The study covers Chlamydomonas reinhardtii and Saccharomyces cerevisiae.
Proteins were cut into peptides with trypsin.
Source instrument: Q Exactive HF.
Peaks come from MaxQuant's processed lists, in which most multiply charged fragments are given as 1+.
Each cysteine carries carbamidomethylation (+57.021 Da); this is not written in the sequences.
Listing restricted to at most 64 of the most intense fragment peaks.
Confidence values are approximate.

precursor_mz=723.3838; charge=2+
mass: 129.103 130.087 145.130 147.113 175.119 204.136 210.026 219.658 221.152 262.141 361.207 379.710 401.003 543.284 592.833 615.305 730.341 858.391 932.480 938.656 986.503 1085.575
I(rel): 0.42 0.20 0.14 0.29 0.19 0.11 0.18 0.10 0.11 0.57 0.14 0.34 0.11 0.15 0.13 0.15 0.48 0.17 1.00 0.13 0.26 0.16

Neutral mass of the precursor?
It is 1444.753 Da, since (m/z − 1.00728) × 2 gives that value.

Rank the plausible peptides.
  TERVEDQKVVDK | 99%

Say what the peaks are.
129.103 [y1-H2O+]; 130.087 [y1-NH3+]; 147.113 [y1+]; 262.141 [y2+]; 361.207 [y3+]; 543.284 [b9++]; 615.305 [b5+]; 730.341 [b6+]; 858.391 [b7+]; 986.503 [b8+]; 1085.575 [b9+]